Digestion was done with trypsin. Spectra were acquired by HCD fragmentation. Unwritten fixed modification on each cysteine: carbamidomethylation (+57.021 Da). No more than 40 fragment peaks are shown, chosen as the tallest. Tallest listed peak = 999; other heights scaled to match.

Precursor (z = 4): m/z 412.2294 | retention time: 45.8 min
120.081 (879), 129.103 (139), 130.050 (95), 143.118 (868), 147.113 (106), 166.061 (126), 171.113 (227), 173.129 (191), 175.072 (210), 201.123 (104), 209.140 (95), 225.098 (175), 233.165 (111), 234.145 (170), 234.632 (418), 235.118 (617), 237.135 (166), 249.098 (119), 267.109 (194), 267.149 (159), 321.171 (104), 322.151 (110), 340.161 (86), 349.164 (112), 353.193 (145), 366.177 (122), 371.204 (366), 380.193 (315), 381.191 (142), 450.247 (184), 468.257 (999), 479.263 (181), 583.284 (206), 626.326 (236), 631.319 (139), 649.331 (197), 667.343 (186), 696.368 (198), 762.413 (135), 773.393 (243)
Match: AVLEHVTSLLDPHSK
Assignment confidence: 99%
Alternatives: -
Modifications: none; Monoisotopic mass: 1644.8835 Da; Explained intensity: 67%; Bond coverage: 7 of 14; Observed mass: 1644.888 Da
What each peak is: y4 468.26, a2 143.12, int PH 235.12, y4^2 234.63, y3 371.20, int LEH 380.19, b2 171.11, y5 583.28, y6 696.37, int EH 267.11, int VT-28 173.13, y4-18 450.25, int VLEH 479.26, int HS 225.10, y2 234.15, int HV 237.14, y3-18 353.19, y1-18 129.10, int EHV 366.18, int EH-18 249.10, int PHS 322.15, y1 147.11, int VT 201.12, int HV-28 209.14